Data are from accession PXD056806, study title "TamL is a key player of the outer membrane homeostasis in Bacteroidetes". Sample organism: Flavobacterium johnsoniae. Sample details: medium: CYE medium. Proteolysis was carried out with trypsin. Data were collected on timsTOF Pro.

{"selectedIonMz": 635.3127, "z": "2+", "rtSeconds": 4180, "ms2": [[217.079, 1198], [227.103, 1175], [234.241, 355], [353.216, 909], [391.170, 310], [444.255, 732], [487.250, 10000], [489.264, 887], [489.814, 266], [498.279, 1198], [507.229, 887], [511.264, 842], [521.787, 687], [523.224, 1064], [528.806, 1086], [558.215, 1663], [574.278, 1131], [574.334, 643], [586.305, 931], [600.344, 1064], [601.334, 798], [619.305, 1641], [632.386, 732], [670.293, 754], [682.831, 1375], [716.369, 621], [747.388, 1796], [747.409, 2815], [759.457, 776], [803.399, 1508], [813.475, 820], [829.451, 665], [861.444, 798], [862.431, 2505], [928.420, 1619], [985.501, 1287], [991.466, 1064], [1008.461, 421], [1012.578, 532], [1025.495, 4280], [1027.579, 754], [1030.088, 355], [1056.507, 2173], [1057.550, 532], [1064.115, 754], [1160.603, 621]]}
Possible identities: {"MLYDFLPENK": 0.99}
Calculated monoisotopic mass: 1268.6111 Da | Matched intensity: 43% | Cleavages seen: 5 of 9 | Source protein: Cu+-exporting ATPase (SAMN05444388_105279, A0A1M5P983) | Residues the ladder does not order: M1-L2, P7-K10
Annotation:
ion	m/z
y4	487.250
y8	1025.495
y6	747.409
y7	862.431
internal-PE	227.103
b4	523.224
y5	600.344
b8-H2O	991.466
b5	670.293
y8-NH3	1008.461